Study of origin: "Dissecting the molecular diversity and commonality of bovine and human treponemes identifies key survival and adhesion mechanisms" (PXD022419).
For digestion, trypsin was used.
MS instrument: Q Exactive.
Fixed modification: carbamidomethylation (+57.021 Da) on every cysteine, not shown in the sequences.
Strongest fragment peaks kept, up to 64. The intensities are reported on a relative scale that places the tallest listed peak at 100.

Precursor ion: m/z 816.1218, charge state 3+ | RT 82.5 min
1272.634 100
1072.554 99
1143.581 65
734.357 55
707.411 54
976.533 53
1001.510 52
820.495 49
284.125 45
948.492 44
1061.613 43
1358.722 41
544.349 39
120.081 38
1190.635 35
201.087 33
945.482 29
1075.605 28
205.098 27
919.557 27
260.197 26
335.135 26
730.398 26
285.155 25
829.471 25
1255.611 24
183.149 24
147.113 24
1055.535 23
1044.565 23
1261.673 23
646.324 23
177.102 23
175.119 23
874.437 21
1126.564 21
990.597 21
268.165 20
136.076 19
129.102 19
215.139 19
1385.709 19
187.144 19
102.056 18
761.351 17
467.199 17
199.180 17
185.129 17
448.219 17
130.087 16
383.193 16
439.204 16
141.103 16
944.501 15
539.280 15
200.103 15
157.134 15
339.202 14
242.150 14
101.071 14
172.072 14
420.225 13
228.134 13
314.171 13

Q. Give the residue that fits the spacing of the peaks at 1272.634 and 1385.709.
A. The two peaks differ by 113.075; this matches leucine or isoleucine (L/I), residue mass 113.084.

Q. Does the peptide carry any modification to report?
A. No, there is none to report.

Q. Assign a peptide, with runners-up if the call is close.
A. ANSGHPGLPLGAAELAAVLYGNILK
Estimated confidence: very high
Competing matches: -

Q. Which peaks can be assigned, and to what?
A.
immonium E: 102.056
y1-18: 129.102
y1-17: 130.087
immonium Y: 136.076
y1: 147.113
int(LA-28): 157.134
int(GN): 172.072
int(LA): 185.129
y3^2+: 187.144
int(GAA): 200.103
int(AE): 201.087
int(NI): 228.134
int(LGA): 242.150
y2: 260.197
int(PGL): 268.165
int(GNI): 285.155
int(AEL): 314.171
int(YGN): 335.135
int(PLGA): 339.202
a5: 439.204
int(LYGN): 448.219
b5: 467.199
int(PLGAAE): 539.280
y5: 544.349
y6: 707.411
b8: 734.357
y7: 820.495
y8: 919.557
b10: 944.501
y9: 990.597
b11: 1001.510
b12-17: 1055.535
b12: 1072.554
b13-17: 1126.564
b13: 1143.581
b14-17: 1255.611
b14: 1272.634
b15: 1385.709

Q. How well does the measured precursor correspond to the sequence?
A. The deviation from the calculated m/z of 816.1199 is +2.3 ppm.

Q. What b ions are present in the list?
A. b5, b8, b10, b11, b12, b13, b14 and b15.

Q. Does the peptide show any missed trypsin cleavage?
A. None were missed.